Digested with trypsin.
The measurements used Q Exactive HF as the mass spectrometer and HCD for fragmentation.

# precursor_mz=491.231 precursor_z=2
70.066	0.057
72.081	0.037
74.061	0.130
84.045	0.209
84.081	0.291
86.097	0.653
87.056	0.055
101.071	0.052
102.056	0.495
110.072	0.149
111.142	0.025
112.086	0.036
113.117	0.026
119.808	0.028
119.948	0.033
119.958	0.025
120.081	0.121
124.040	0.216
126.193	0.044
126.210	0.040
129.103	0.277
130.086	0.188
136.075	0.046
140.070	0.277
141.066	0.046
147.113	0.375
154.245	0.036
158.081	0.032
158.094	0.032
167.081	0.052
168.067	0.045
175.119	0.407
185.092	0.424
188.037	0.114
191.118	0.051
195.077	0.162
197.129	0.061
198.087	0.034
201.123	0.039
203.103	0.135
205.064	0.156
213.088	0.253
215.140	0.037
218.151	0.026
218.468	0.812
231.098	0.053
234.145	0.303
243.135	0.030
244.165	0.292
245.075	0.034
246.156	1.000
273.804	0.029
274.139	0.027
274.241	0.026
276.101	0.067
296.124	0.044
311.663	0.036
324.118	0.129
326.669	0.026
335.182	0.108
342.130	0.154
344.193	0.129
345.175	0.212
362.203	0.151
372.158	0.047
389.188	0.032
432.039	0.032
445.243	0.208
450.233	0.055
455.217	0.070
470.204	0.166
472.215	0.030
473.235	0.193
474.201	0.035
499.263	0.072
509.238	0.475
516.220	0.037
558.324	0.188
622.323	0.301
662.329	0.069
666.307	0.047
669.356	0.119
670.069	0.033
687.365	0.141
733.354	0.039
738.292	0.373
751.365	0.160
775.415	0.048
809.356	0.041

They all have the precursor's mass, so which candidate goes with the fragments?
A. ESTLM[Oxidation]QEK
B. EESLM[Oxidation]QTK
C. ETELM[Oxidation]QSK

Candidate C.

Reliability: near certain
Fragment ions:
- 74.06: imm T
- 84.05: imm E-H2O
- 84.08: imm K-NH3
- 86.10: imm L/I
- 101.07: imm Q
- 102.06: a1
- 129.10: y1-H2O
- 130.09: y1-NH3
- 147.11: y1
- 203.10: a2
- 213.09: b2-H2O
- 231.10: b2
- 234.15: y2
- 311.66: y5++
- 342.13: b3-H2O
- 344.19: y3-H2O
- 345.18: y3-NH3
- 362.20: y3
- 389.19: int(LM[Oxidation]Q)
- 445.24: y4-CH4SO
- 455.22: b4-H2O
- 509.24: y4
- 558.32: y5-CH4SO
- 622.32: y5
- 687.37: y6-CH4SO
- 733.35: y6-H2O
- 751.37: y6